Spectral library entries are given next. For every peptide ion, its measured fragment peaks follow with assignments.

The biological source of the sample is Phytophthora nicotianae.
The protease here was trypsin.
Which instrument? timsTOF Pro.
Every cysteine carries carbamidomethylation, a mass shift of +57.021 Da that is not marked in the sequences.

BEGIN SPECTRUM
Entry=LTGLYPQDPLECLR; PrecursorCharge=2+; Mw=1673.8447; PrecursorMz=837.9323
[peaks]
254.155 | 1.3
272.162 | 2.7 = b3
334.183 | 1.0
357.251 | 5.2 = a4
385.247 | 6.2 = b4
407.238 | 1.3
417.219 | 1.2
419.209 | 1.0
435.226 | 6.6 = internal TGLY
448.239 | 2.0 = y3
502.310 | 1.2
503.291 | 2.7
504.273 | 1.4
520.315 | 16.4 = a5
530.300 | 4.7 = b5-H2O
548.311 | 23.9 = b5
555.768 | 1.1 = y9-NH3^2+
577.280 | 1.4 = y4
645.358 | 1.0 = b6
773.430 | 2.0 = b7
787.416 | 19.1 = y6
888.450 | 4.8 = b8
902.444 | 7.6 = y7
1030.501 | 4.7 = y8
1127.558 | 100.0 = y9
1290.622 | 32.6 = y10
1403.710 | 1.3 = y11
1460.722 | 8.0 = y12
1561.778 | 4.8 = y13
1656.844 | 8.3
1674.858 | 98.6 = prec
2254.705 | 1.3
END SPECTRUM
How sure: 0.99

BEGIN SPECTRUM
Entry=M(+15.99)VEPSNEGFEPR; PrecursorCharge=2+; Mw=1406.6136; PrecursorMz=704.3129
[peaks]
247.114 | 4.5 = b2
272.170 | 1.7 = y2
312.156 | 1.7 = b3-CH4SO
376.157 | 18.2 = b3
401.215 | 2.9 = y3
508.236 | 1.1 = y9-NH3^2+
548.294 | 1.2
605.306 | 5.2 = y5
631.301 | 1.2
649.784 | 1.1
674.277 | 1.3 = b6
734.345 | 3.3 = y6
761.312 | 1.6
803.330 | 1.8 = b7
848.389 | 2.0 = y7
935.424 | 2.5 = y8
1008.440 | 1.3
1032.477 | 75.5 = y9
1032.599 | 1.1
1143.504 | 2.7 = y10-H2O
1161.523 | 23.7 = y10
1343.620 | 14.6
1389.607 | 6.9
1390.610 | 8.6
1407.620 | 100.0 = prec
2065.702 | 1.0
END SPECTRUM
How sure: 0.99

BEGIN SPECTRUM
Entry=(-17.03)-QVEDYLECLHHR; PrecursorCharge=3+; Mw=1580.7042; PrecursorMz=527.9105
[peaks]
227.078 | 2.7
281.661 | 2.3 = y4^2+
312.176 | 6.5 = y2
362.177 | 5.3
376.521 | 4.9
417.189 | 2.5
417.703 | 3.6
426.203 | 24.0 = y6^2+
432.249 | 7.9
437.166 | 3.3 = b4-H2O
440.605 | 2.3
449.239 | 2.3 = y3
455.179 | 12.2 = b4
476.978 | 4.0
484.573 | 3.7
488.144 | 4.2
498.185 | 4.4
520.204 | 2.3
522.578 | 3.0
545.342 | 5.9
562.319 | 4.2 = y4
572.239 | 5.1
586.242 | 4.0
588.260 | 2.4
596.307 | 2.7
604.778 | 2.6
606.358 | 2.1
612.782 | 9.4 = y9-H2O^2+
616.283 | 2.2
616.375 | 3.3
618.252 | 5.7
621.342 | 3.3
630.254 | 2.1
640.212 | 2.5
667.300 | 2.5
673.400 | 5.8
678.809 | 2.7
686.817 | 2.5
688.317 | 2.4
691.303 | 4.8
722.354 | 14.7 = y5
723.391 | 4.0
774.020 | 3.2
798.277 | 5.3
814.319 | 2.4
816.365 | 2.5
833.350 | 3.3
835.372 | 3.0
851.401 | 19.5 = y6
855.330 | 2.1
881.471 | 2.1
947.418 | 3.5
964.479 | 66.1 = y7
968.432 | 6.1
1039.455 | 2.7
1054.348 | 8.9
1127.547 | 63.0 = y8
1242.572 | 100.0 = y9
1246.574 | 4.0
1251.551 | 3.6
1353.610 | 49.9 = y10-H2O
1371.616 | 98.3 = y10
1464.710 | 2.8
1584.818 | 4.9
END SPECTRUM
How sure: 0.99

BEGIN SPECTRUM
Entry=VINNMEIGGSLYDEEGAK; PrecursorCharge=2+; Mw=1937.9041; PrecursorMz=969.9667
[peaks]
441.249 | 1.5 = b4
489.179 | 1.8 = internal NNME
496.289 | 1.6
572.287 | 4.1 = b5
648.286 | 2.8 = y6
667.277 | 1.2
673.336 | 1.8 = a6
684.306 | 2.6 = b6-NH3
687.314 | 1.1
701.330 | 7.7 = b6
749.845 | 1.1 = y14^2+
797.387 | 6.9 = b7-NH3
814.417 | 9.2 = b7
856.379 | 1.5
872.441 | 1.5
920.429 | 1.3 = y17^2+
924.433 | 3.5 = y8
926.422 | 2.9
928.457 | 2.2 = b9
961.451 | 1.3 = prec-NH3^2+
971.707 | 1.7
1011.473 | 3.6 = y9
1058.491 | 1.2
1068.495 | 4.1 = y10
1125.504 | 18.1 = y11
1238.600 | 9.3 = y12
1367.645 | 4.3 = y13
1621.688 | 4.3
1638.816 | 1.1
1709.741 | 1.1 = y16-NH3
1726.755 | 3.4 = y16
1902.874 | 2.1
1921.894 | 12.5
1938.919 | 100.0 = prec
END SPECTRUM
How sure: 0.99

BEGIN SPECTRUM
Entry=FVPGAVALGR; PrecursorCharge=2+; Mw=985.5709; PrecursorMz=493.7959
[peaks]
297.195 | 1.6
416.264 | 3.8 = y4
515.338 | 10.3 = y5
586.370 | 11.3 = y6
626.361 | 1.5 = y7-NH3
643.390 | 42.7 = y7
646.387 | 1.4
670.413 | 1.5
674.379 | 1.1
702.408 | 1.1
712.444 | 1.3
723.417 | 1.9 = y8-NH3
740.444 | 100.0 = y8
757.452 | 1.7
774.474 | 4.2
777.430 | 1.1
815.442 | 1.3
986.452 | 2.5
988.498 | 2.0
1175.561 | 1.1
1177.710 | 2.1
1263.648 | 1.3
END SPECTRUM
How sure: 0.99

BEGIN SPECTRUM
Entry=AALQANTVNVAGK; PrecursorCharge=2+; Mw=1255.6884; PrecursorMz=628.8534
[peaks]
256.165 | 5.9 = b3
275.170 | 2.8 = y3
296.194 | 3.3
313.219 | 3.7
374.236 | 6.1 = y4
382.227 | 5.4
384.223 | 6.5 = b4
402.230 | 3.0
427.251 | 5.4
438.237 | 6.6 = b5-NH3
451.237 | 2.7
454.228 | 2.7
455.260 | 13.0 = b5
475.746 | 4.3
488.287 | 6.3 = y5
496.239 | 5.9
524.280 | 4.1
530.609 | 3.6
540.796 | 5.6
546.279 | 3.3
550.323 | 8.9
557.817 | 11.2 = y11^2+
558.311 | 17.7
569.330 | 3.6
575.815 | 3.9
587.355 | 9.0 = y6
598.802 | 6.7
613.282 | 3.1
619.803 | 5.7
621.827 | 4.2
624.339 | 5.1
652.344 | 4.1 = b7-H2O
670.354 | 4.1 = b7
688.401 | 28.3 = y7
710.356 | 6.3
717.352 | 3.0
731.275 | 3.1
766.401 | 4.3
769.415 | 7.9 = b8
785.418 | 13.3 = y8-NH3
788.359 | 4.5
802.440 | 50.5 = y8
813.406 | 2.7
835.331 | 3.1
856.457 | 6.9 = y9-NH3
873.481 | 96.7 = y9
883.465 | 4.2 = b9
926.492 | 5.0
965.473 | 3.8
966.498 | 4.9
977.492 | 4.5
983.535 | 22.0 = y10-H2O
984.514 | 31.6 = y10-NH3
1001.539 | 100.0 = y10
1009.549 | 2.7
1036.562 | 4.0 = b11-NH3
1053.569 | 2.7 = b11
1114.629 | 7.3 = y11
1116.635 | 3.0
1185.708 | 7.4
1201.608 | 8.1
1239.666 | 31.8
1256.688 | 90.0
2005.263 | 3.7
END SPECTRUM
How sure: 0.99